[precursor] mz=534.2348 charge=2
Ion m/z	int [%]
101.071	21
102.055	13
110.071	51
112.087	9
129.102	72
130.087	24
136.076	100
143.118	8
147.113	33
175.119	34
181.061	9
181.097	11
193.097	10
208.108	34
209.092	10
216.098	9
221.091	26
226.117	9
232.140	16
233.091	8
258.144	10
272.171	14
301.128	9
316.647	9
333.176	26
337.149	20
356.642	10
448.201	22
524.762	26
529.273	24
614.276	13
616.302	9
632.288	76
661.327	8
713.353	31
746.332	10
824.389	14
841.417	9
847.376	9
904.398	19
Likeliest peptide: YGTNPSN(+0.98)GEK [0.99]
Elemental formula: C44H66N12O19
Share of listed intensity explained: 55%
Protein match: RING-type E3 ubiquitin-protein ligase PPIL2 (PPIL2, Q13356)
Taxon: Homo sapiens
Order taken from the database: P5-S6, G8-E9
Marked peaks: 102.055 is imm E, 129.102 is y1-H2O, 130.087 is y1-NH3, 136.076 is imm Y, 147.113 is y1, 193.097 is a2, 216.098 is int(TN), 221.091 is b2, 258.144 is y2-H2O, 316.647 is y6(2+), 333.176 is y3, 448.201 is y4, 614.276 is y6-H2O, 632.288 is y6, 746.332 is y7, 847.376 is y8, 904.398 is y9

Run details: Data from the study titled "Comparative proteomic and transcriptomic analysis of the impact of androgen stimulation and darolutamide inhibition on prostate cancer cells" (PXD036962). Organism of origin: Homo sapiens. Experimental condition: strain: VCaP; material: prostate cancer cell line. Digestion of the proteins employed trypsin. Acquisition: HCD on Q Exactive Plus.